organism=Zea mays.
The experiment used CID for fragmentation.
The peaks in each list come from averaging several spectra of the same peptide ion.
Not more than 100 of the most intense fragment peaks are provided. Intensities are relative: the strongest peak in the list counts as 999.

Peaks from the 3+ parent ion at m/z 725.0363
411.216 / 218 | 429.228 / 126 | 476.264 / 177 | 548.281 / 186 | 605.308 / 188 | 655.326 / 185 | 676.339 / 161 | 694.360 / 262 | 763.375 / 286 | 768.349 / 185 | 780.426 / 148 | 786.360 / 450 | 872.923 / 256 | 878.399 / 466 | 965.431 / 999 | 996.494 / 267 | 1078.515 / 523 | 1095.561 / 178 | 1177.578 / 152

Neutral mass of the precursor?
Taking the proton mass 1.00728 off the m/z and then multiplying by 3 gives 2172.087 Da.

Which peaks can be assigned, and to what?
y9 965.431, y10 1078.515, y8 878.399, b7 786.360, y7 763.375, b9 996.494, y13++ 694.360, y16++ 872.923, b4-H2O 411.216, y5 605.308, b6 655.326, b7-H2O 768.349, b10 1095.561, y4 476.264, y6 676.339, y11 1177.578, b4 429.228

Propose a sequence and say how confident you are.
IESVPEMPLVISDSAESIEK (99%)

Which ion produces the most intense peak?
The ion y9 accounts for m/z 965.431: the last 9 residues (SDSAESIEK), charge 1+.

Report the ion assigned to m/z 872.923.
Ion y16++ is the peak at m/z 872.923: the last 16 residues (PEMPLVISDSAESIEK), charge 2+.